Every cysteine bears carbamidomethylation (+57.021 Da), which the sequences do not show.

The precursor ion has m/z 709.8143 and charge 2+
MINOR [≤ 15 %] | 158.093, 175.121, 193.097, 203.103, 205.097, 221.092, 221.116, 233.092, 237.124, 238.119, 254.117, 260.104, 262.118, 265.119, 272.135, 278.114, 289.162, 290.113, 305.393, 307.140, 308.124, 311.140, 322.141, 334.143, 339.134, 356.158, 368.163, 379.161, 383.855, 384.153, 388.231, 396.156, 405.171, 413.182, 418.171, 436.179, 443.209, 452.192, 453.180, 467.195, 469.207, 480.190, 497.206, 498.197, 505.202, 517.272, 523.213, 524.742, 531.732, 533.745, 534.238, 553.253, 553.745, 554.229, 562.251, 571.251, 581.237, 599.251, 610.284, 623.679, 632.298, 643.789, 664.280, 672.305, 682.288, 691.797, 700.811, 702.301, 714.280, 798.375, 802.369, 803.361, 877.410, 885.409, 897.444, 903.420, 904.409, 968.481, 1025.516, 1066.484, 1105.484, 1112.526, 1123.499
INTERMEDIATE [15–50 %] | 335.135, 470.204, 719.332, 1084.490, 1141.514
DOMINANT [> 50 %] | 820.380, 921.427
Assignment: GGYGYTTSDEVNR
ID confidence: 99%
PTMs: none
Elemental formula: C59H87N17O24
Precursor mass error: +2.2 ppm
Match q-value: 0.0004
From protein: Uncharacterized protein (BV898_01079, A0A1W0XD83)
Residues: 88-100
Taxon: Hypsibius exemplaris
Measured neutral mass: 1417.614 Da
Residues the ladder does not order: G1-Y3
Peak annotations:
* 175.121 = y1
* 289.162 = y2
* 388.231 = y3
* 517.272 = y4
* 632.298 = y5
* 719.332 = y6
* 820.380 = y7
* 921.427 = y8
* 1084.490 = y9
* 1141.514 = y10
* 278.114 = b3
* 335.135 = b4
* 498.197 = b5
* 599.251 = b6
* 158.093 = y1-NH3
* 272.135 = y2-NH3
* 702.301 = y6-NH3
* 802.369 = y7-H2O
* 903.420 = y8-H2O
* 904.409 = y8-NH3
* 1066.484 = y9-H2O
* 533.745 = y9-H2O^2
* 534.238 = y9-NH3^2
* 1123.499 = y10-H2O
* 562.251 = y10-H2O^2
* 643.789 = y11-H2O^2
* 260.104 = b3-H2O
* 480.190 = b5-H2O
* 581.237 = b6-H2O
* 682.288 = b7-H2O
* 307.140 = a4
* 470.204 = a5
* 571.251 = a6
* 700.811 = prec-H2O^2
* 193.097 = internal GY-CO
* 203.103 = internal TT
* 221.092 = internal GY
* 237.124 = internal YT-CO
* 265.119 = internal YT
* 322.141 = internal GYT
* 384.153 = internal YGY
Likely interfering peptide: SGYSGAVSTGYSGAR, charge 2, m/z 710.33; its peaks: b3 308.124, b6 523.213, y8 798.375, y9 897.444, y10 968.481, y12 1112.526

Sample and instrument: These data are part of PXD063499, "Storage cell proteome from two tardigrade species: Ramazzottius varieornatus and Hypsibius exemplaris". The study's record names Ramazzottius varieornatus and Hypsibius exemplaris. The digesting enzyme was trypsin. Spectra from Orbitrap Exploris 480, fragmentation method HCD.